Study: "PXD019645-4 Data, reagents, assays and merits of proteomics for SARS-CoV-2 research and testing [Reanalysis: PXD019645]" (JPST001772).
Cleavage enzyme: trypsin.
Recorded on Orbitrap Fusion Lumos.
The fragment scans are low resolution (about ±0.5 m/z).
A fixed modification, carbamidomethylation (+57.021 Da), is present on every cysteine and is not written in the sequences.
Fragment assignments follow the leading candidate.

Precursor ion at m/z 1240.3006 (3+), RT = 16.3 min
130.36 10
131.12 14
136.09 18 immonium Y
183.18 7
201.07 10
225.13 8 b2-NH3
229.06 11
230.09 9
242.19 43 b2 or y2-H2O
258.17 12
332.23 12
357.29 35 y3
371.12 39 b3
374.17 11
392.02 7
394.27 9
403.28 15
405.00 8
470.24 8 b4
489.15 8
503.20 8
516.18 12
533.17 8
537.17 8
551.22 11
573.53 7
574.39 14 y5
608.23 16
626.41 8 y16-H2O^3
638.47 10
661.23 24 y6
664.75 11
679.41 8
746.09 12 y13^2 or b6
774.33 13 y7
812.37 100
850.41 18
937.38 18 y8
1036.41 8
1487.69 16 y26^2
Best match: IQEVYIPFSAIYNTQGFKEPNIQTYLSGCPIK
Confidence in the match: high
Other contenders: none close
Modifications: only the fixed ones; Molecular formula: C172H260N40O50S; Share of listed intensity explained: 41%; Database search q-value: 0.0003; Precursor neutral mass: 3717.880 Da; Stretches of unproven order: I1-E3, Y5-I6, P7-T24, G28-C29, P30-K32